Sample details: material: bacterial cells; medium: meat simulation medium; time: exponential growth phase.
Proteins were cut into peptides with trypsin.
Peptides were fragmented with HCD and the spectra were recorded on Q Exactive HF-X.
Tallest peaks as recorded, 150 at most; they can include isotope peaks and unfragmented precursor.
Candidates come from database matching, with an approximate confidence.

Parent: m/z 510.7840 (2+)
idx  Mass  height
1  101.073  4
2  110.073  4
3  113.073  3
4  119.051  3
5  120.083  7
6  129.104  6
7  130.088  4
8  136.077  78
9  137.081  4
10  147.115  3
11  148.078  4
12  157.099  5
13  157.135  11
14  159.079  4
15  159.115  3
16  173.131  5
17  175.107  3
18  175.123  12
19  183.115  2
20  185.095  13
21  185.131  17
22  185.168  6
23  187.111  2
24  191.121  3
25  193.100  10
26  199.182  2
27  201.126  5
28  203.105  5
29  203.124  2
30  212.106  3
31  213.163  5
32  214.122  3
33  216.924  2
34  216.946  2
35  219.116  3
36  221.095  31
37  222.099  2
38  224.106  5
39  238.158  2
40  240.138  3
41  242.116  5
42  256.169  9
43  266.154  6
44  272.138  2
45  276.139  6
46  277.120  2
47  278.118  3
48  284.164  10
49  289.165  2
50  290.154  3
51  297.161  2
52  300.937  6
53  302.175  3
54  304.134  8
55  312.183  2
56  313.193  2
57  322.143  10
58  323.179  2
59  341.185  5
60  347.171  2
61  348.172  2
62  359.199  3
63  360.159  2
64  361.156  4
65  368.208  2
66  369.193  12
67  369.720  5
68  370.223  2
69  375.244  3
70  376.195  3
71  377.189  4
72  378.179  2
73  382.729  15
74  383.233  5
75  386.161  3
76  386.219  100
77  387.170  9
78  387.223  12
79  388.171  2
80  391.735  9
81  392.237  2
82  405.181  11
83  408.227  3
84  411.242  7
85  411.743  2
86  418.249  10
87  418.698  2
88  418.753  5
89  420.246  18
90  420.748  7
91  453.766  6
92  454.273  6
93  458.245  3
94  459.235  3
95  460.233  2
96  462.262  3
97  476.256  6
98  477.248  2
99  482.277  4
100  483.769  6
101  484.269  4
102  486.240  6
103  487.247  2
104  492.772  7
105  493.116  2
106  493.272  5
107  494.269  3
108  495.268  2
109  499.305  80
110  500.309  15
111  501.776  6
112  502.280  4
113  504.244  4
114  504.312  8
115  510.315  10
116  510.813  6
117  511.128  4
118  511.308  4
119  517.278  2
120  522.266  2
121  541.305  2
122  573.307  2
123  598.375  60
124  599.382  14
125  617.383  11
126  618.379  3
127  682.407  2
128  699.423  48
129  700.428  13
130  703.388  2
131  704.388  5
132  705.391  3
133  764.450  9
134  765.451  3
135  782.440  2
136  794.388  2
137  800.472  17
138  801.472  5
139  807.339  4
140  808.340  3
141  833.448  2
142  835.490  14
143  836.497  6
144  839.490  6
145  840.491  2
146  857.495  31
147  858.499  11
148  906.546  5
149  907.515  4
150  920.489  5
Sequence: YGTTVIPNR
ID confidence: 99%
Modified residues: none
Precursor mass error: +13.2 ppm
Explained intensity: 62%
Measured neutral mass: 1019.553 Da
Peak labels: 386.219 y3; 499.305 y4; 136.077 Y immonium; 598.375 y5; 699.423 y6; 857.495 y8; 221.095 b2; 420.246 y8-H2O^2; 800.472 y7; 500.309 y4 13C; 599.382 y5 13C; 185.095 internal TT-H2O; 700.428 y6 13C; 387.223 y3 13C; 175.123 y1; 369.193 y3-NH3; 405.181 b4-H2O; 858.499 y8 13C; 322.143 b3; 284.164 internal TTV-H2O; 193.100 a2; 391.735 y7-H2O^2; 304.134 b3-H2O; 420.748 y8-H2O^2 13C; 185.168 internal VI-CO; 839.490 y8-H2O; 501.776 parent-H2O^2; 203.105 internal TT; 201.126 internal TV; 173.131 internal TV-CO; 213.163 internal VI; 801.472 y7 13C; 137.081 Y immonium 13C; 502.280 parent-H2O^2 13C; 482.277 y4-NH3; 159.079 internal GT; 494.269 a5; 302.175 internal TTV; 359.199 internal GTTV; 212.106 internal PN; 368.208 y3-H2O; 222.099 b2 13C; 272.138 y2-NH3; 392.237 y7-H2O^2 13C; 289.165 y2; 183.115 internal TV-H2O; 840.491 y8-H2O 13C; 522.266 b5; 495.268 a5 13C